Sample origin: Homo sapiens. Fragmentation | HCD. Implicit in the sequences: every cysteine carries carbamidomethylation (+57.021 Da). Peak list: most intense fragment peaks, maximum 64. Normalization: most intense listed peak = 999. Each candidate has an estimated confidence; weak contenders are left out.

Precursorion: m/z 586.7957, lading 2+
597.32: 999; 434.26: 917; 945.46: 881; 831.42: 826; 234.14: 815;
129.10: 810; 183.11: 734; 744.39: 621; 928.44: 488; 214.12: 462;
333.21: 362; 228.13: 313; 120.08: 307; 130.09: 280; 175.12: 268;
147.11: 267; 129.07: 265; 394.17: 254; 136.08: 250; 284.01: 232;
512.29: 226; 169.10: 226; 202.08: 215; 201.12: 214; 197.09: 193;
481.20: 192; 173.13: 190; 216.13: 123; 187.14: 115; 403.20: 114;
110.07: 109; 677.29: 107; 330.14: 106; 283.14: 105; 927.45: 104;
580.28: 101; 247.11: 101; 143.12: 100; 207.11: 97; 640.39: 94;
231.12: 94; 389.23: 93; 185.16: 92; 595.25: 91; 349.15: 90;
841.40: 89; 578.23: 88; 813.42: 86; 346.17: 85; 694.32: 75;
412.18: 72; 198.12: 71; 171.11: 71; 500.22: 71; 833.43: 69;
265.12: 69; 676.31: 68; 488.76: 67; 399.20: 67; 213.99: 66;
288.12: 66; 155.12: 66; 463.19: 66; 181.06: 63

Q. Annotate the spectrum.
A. 597.32 [y5]; 434.26 [y4]; 945.46 [y8]; 831.42 [y7]; 234.14 [y2]; 129.10 [y1-H2O]; 183.11 [int(TV-H2O)]; 744.39 [y6]; 928.44 [y8-NH3]; 214.12 [int(VN)]; 333.21 [y3]; 228.13 [b3]; 120.08 [imm F]; 130.09 [y1-NH3]; 147.11 [y1]; 129.07 [b2]; 136.08 [imm Y]; 202.08 [int(NS)]; 201.12 [int(TV)]; 173.13 [int(TV-CO)]; 216.13 [y2-H2O]; 927.45 [y8-H2O]; 247.11 [int(YT-H2O)]; 143.12 [int(AV-CO)]; 349.15 [int(NSF)]; 412.18 [b5-NH3]; 171.11 [int(AV)]; 265.12 [int(YT)]

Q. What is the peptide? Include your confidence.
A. GAVNSFYTVSK
Posterior probability: 0.99

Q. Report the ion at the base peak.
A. The ion at m/z 597.32 is y5, corresponding to the last 5 residues (YTVSK), charge 1+.